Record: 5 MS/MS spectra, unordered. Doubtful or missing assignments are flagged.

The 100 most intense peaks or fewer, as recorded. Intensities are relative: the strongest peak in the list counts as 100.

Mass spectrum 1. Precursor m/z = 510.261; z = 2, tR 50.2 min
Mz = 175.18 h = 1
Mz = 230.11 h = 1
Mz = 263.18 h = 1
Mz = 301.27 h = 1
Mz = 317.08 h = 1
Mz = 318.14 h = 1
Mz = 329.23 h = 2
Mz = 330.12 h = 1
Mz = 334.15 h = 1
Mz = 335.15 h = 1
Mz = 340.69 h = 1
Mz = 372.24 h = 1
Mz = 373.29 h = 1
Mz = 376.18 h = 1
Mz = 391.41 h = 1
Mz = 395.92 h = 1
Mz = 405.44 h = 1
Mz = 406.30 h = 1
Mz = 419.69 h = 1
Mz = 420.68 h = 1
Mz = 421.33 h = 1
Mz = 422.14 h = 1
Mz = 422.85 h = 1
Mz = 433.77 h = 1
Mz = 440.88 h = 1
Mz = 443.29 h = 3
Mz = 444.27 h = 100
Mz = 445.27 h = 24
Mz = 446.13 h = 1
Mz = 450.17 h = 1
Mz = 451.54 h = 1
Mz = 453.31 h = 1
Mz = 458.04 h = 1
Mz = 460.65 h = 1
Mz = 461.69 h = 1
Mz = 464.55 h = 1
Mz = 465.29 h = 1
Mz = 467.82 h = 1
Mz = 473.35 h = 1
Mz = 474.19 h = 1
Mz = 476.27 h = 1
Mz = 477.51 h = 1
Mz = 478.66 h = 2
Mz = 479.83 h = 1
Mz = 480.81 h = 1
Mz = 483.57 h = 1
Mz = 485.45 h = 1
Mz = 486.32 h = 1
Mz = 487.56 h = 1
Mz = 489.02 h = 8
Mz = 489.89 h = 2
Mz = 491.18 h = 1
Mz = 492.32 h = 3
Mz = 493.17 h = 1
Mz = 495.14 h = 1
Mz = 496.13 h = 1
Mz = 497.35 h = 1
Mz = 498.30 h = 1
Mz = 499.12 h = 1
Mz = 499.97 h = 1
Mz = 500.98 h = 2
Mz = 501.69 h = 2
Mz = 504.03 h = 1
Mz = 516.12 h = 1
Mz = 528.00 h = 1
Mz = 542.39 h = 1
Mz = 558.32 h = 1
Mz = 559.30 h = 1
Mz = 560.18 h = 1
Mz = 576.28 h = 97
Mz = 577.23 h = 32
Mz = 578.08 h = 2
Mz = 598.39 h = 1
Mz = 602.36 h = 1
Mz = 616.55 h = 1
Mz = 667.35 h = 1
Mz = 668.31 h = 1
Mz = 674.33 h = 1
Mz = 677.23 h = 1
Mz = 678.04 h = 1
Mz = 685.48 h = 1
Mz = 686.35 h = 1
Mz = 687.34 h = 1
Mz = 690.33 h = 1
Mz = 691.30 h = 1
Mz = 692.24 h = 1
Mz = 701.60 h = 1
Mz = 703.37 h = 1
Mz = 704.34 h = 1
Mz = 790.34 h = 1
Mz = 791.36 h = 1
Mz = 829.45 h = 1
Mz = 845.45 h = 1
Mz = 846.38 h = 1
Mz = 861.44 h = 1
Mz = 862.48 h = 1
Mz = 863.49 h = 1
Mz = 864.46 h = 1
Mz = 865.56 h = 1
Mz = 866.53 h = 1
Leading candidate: (+229.16)-VDPGSC(+57.02)R
Estimated confidence: medium, 80%
Precursor neutral mass: 1018.507 Da
Annotation: b_2 444.27, b_2 isotope 445.27, y_5 576.28, y_5 isotope 577.23

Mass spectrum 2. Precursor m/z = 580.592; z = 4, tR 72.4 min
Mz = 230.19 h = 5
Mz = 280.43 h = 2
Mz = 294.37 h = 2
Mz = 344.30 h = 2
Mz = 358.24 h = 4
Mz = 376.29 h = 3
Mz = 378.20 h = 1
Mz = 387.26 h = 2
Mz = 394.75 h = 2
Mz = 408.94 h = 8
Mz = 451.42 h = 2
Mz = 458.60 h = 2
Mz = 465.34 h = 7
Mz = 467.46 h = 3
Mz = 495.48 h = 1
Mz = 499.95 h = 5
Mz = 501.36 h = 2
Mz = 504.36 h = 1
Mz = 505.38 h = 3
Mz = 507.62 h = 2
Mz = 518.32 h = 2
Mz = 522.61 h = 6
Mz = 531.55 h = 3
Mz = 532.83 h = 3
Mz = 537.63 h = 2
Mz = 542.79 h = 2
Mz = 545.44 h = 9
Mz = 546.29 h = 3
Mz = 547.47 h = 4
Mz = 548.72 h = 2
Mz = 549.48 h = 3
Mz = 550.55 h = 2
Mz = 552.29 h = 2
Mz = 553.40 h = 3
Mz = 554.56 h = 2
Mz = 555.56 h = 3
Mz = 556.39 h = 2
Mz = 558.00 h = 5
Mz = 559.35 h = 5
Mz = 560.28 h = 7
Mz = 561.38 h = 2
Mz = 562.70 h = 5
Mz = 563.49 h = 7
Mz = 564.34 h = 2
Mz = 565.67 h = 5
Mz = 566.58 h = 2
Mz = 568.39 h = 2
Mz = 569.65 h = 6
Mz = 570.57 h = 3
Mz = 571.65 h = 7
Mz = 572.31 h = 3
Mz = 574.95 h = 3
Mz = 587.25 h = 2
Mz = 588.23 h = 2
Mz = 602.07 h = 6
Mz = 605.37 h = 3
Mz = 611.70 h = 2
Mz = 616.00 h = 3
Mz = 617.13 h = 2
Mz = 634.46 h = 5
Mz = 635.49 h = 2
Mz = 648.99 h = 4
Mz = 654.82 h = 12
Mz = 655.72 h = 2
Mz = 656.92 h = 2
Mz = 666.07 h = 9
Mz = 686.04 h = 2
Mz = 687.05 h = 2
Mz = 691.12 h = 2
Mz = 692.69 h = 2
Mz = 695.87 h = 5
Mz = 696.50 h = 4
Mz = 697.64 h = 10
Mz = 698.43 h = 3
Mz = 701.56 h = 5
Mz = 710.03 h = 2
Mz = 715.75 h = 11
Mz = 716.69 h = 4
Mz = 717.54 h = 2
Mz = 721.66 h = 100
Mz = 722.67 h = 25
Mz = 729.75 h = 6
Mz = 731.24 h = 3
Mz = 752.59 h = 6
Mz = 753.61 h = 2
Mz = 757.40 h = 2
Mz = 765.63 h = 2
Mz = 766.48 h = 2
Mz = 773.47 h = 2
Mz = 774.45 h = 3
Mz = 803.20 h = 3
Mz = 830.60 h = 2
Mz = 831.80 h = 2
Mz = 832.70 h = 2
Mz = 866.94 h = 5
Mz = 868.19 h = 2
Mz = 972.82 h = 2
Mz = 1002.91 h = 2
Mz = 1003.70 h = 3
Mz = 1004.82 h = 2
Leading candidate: (+229.16)-K(+229.16)QTLC(+57.02)LQAQREEK(+229.16)
Estimated confidence: high, 99%
Modified residues: a TMT 6/10/11-plex tag on the N-terminus, a TMT 6/10/11-plex tag on K1, carbamidomethylation on C5 and a TMT 6/10/11-plex tag on K13
Species: Homo sapiens
Precursor neutral mass: 2318.339 Da
Annotation: y_1 376.29, b_3^2+ 408.94, y_2 505.38, b_5^2+ 545.44, y_3 634.46, y_3 isotope 635.49, b_7^2+ 666.07, b_2-H2O 697.64, b_2 715.75, b_2 isotope 716.69

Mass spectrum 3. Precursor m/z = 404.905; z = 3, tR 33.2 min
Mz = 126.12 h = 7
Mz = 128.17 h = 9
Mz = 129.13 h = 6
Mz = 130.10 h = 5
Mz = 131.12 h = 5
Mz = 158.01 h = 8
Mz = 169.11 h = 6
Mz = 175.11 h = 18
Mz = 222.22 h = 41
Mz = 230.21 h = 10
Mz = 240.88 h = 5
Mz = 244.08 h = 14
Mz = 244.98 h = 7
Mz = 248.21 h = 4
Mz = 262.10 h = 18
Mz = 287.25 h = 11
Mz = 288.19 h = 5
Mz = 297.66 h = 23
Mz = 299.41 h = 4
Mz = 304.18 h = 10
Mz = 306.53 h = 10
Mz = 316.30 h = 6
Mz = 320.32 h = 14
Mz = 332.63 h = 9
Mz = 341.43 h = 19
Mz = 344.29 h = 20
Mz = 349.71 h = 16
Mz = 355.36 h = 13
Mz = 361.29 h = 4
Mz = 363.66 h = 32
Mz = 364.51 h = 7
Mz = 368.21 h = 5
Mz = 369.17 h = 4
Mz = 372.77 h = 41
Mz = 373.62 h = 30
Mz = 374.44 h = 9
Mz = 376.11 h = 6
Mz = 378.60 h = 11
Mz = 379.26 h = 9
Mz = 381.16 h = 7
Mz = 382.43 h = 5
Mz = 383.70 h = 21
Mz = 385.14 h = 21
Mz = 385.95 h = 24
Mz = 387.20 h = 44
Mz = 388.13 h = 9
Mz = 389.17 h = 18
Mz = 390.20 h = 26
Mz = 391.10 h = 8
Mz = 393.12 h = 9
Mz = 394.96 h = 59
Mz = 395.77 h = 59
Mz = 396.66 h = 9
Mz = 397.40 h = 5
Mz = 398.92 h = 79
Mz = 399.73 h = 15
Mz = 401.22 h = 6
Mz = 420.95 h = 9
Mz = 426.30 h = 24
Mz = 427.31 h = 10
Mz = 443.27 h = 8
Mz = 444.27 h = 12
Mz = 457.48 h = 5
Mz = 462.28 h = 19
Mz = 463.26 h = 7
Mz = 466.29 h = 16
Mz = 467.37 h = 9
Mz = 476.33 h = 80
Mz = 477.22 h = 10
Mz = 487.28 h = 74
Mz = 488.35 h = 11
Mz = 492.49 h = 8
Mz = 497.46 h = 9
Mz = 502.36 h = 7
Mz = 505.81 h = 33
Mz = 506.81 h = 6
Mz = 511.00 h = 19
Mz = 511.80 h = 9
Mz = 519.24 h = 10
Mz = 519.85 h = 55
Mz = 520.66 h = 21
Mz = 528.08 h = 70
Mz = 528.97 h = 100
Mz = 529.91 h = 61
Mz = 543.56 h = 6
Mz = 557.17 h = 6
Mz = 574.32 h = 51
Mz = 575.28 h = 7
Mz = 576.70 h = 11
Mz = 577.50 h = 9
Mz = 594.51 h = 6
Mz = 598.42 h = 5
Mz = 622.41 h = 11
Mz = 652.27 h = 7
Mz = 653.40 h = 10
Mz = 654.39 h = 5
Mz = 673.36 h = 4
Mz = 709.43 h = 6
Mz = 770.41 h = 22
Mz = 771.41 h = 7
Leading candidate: (+229.16)-GRPVSPQSR
Estimated confidence: high, 99%
Modified residues: a TMT 6/10/11-plex tag on the N-terminus
Species: Homo sapiens
Precursor neutral mass: 1211.693 Da
Annotation: y_1 175.11, b_2^2+ 222.22, y_4^2+ or y_2-H2O 244.08, y_2 262.10, b_1 287.25, b_4^2+ 320.32, b_5^2+ 363.66, y_7^2+ 385.95, y_3 390.20, y_3 isotope 391.10, precursor-H2O^3+ 398.92, b_2-NH3 426.30, b_2 443.27, b_7^2+ 476.33, y_4 487.28, y_4 isotope 488.35, b_8^2+ 519.85, y_5 574.32, y_5 isotope 575.28, y_6 673.36, y_7 770.41, y_7 isotope 771.41

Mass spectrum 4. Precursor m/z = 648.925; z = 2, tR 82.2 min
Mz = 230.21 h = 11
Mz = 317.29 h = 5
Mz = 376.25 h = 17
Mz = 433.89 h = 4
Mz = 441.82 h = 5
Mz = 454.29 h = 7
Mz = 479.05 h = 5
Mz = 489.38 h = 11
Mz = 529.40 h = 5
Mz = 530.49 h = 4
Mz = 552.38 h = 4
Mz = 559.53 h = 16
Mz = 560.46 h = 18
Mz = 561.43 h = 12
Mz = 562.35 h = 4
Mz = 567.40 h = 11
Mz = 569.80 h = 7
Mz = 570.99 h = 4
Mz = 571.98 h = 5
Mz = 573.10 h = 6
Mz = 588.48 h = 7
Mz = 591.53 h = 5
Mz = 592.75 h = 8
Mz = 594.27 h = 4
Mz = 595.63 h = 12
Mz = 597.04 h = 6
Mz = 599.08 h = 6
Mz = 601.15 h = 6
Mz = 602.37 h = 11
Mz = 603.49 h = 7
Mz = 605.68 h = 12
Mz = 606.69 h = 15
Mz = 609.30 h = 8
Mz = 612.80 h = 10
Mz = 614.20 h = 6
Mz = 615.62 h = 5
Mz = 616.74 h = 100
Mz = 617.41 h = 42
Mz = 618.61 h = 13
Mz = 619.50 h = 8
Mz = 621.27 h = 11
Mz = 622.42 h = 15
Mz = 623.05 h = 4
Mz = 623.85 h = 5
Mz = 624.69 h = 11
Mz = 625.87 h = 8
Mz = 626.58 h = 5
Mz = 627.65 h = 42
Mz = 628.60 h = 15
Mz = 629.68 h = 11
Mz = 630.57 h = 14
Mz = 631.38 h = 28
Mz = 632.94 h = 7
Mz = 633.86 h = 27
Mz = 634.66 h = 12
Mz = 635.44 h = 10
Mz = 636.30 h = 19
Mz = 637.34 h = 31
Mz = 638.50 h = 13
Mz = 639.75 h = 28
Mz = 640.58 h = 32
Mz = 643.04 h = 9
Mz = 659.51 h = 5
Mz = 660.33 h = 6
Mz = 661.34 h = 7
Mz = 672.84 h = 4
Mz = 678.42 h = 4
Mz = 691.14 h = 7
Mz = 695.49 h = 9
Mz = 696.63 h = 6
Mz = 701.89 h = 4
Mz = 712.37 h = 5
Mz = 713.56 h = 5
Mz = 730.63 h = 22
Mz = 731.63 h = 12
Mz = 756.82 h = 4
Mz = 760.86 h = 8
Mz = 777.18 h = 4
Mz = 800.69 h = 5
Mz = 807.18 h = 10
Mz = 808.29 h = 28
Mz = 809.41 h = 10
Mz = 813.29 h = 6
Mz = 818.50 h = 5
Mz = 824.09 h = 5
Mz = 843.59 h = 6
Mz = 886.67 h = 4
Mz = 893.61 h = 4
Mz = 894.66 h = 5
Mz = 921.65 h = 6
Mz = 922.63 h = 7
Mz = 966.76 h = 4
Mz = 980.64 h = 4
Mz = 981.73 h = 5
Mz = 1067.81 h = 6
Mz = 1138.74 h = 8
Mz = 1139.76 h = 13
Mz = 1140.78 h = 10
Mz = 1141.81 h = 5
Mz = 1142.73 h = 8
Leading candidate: (+229.16)-SHLQLIK(+229.16)
Estimated confidence: fairly high, 90%
Modified residues: a TMT 6/10/11-plex tag on the N-terminus and a TMT 6/10/11-plex tag on K7
Species: Homo sapiens
Precursor neutral mass: 1295.835 Da
Annotation: b_1 317.29, y_1 376.25, b_2 454.29, y_2 489.38, b_3 567.40, y_3 602.37, precursor-H2O^2+ 639.75, b_4-NH3 678.42, b_4 695.49, y_4 730.63, y_4 isotope 731.63, b_5 808.29, b_5 isotope 809.41, y_5 843.59, b_6 921.65, y_6 980.64

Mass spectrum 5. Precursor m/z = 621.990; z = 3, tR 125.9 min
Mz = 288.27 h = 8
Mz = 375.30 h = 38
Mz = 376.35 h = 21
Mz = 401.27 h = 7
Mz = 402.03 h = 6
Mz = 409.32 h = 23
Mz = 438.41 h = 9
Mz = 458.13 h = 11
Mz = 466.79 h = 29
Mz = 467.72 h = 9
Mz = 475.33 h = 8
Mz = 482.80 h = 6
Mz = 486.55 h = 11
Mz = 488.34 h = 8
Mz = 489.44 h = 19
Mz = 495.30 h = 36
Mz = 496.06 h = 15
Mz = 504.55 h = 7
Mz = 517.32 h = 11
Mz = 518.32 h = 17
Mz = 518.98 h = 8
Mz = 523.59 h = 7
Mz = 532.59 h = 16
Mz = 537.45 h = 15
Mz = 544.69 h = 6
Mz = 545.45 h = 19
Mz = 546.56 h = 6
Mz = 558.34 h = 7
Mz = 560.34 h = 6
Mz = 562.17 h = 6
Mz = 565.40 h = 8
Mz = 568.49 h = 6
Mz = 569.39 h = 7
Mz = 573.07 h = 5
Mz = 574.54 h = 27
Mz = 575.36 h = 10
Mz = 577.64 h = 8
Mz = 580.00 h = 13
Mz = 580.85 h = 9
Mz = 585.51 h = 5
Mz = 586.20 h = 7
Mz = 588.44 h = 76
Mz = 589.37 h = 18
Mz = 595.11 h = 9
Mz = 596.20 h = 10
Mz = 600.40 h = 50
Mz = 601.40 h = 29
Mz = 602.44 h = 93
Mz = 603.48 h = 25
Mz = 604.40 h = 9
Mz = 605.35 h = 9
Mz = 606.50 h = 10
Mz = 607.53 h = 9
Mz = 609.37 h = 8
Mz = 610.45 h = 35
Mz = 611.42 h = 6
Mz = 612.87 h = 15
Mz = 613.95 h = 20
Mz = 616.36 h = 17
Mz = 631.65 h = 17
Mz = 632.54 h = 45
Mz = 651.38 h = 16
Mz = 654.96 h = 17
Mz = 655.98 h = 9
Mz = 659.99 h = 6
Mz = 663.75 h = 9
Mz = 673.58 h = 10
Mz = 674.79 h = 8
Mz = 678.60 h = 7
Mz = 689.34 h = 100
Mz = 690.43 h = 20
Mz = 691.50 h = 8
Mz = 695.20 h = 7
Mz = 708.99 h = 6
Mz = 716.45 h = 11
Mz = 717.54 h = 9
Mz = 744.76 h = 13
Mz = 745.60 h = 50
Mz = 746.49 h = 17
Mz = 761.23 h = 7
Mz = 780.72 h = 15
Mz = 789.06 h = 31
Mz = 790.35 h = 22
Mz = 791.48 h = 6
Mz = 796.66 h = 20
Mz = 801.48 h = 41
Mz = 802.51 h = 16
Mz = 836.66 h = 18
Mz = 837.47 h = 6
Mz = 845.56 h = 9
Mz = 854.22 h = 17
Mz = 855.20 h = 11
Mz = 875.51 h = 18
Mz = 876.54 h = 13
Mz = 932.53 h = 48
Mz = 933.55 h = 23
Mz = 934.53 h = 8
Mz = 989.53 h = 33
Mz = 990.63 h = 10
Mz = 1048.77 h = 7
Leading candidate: (+229.16)-ESAVGQMGWSGGLSLR
Estimated confidence: high, 99%
Modified residues: a TMT 6/10/11-plex tag on the N-terminus
Species: Homo sapiens
Precursor neutral mass: 1862.948 Da
Annotation: y_2 288.27, y_3 375.30, y_8^2+ 438.41, y_9^2+ or b_7^2+ 466.79, y_4 488.34, b_8^2+ 495.30, b_3 517.32, y_10^2+ 532.59, y_5 545.45, y_5 isotope 546.56, b_9^2+ 588.44, y_6 602.44, y_6 isotope 603.48, b_4 616.36, b_13^2+ 745.60, b_14^2+ 789.06, b_6 801.48, b_6 isotope 802.51, b_15^2+ 845.56, y_8 875.51, y_8 isotope 876.54, y_9 or b_7 932.53, b_8 989.53, b_8 isotope 990.63

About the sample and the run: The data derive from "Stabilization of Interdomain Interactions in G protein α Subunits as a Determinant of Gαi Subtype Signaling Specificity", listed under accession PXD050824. Sample: Homo sapiens. The peptides result from digestion with trypsin. The mass spectrometer used was Orbitrap Fusion, with CID as the fragmentation method. Low-resolution MS/MS; allow 0.5 m/z on fragment masses.